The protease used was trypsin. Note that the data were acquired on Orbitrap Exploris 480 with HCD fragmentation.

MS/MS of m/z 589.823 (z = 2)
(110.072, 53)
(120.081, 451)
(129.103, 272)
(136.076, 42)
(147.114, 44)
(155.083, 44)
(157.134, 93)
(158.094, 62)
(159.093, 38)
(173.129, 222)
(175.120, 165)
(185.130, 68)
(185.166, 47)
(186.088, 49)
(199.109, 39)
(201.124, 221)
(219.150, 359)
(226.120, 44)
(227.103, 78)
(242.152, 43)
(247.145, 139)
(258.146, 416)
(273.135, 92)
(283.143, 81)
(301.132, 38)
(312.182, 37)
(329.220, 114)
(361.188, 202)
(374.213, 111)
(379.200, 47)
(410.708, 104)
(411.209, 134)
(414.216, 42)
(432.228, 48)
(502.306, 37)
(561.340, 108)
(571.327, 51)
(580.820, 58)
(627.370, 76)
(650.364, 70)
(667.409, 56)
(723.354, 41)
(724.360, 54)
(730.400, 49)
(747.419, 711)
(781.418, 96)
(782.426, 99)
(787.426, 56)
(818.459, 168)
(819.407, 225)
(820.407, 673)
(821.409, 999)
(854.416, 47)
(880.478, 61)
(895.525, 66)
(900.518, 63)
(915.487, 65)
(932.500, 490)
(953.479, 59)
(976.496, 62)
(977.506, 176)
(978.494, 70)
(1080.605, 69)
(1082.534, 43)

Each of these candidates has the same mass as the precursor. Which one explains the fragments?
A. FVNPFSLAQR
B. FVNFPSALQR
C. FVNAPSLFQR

Option C: FVNAPSLFQR.

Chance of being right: 0.99
Fragment assignments:
120.081 → Imm-F
158.094 → y1-NH3
175.120 → y1
219.150 → a2
247.145 → b2
283.143 → NAP internal
361.188 → b3
374.213 → y6^2
414.216 → b4-H2O
432.228 → b4
580.820 → precursor-H2O^2
650.364 → y5
747.419 → y6
818.459 → y7
932.500 → y8